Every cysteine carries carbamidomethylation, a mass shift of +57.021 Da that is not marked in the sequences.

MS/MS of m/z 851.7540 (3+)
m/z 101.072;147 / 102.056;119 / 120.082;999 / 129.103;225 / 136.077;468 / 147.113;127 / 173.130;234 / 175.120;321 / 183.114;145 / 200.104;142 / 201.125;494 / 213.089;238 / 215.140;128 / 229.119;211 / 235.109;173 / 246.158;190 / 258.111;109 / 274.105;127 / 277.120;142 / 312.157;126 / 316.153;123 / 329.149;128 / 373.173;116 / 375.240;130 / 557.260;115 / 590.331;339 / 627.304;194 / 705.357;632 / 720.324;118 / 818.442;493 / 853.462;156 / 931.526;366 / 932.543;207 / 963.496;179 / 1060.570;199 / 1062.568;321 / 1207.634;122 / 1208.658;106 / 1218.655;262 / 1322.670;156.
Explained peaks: y1 (175.120), y3 (375.240), y5 (590.331), y6 (705.357), y7 (818.442), y8 (931.526), y9 (1060.570), y10 (1207.634), y11 (1322.670), b2 (229.119), b5 (557.260), b6 (720.324), a1 (102.056), a2 (201.125), internal-AQ (200.104), internal-PD (213.089), internal-QE (258.111), internal-FE (277.120), internal-PDV (312.157), internal-SLD (316.153), internal-AQE (329.149), internal-PDVSLD (627.304), immonium Q (101.072), immonium F (120.082), immonium Y (136.077)
Possible peptides:
1. EVAQEYPDVSLDFELLDNTSLR	99%
Molecular formula: C112H173N27O41 | Theoretical neutral mass: 2552.2282 Da | Precursor error: +4.7 ppm | Bonds covered: 12 of 21 | Precursor neutral mass: 2552.240 Da

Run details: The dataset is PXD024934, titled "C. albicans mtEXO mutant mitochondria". The sample material stems from Candida albicans. Conditions of this sample: material: isolated mitochondria; extract: FASP trypsin digest. enzyme=trypsin. Data were collected with HCD fragmentation on LTQ Orbitrap Elite.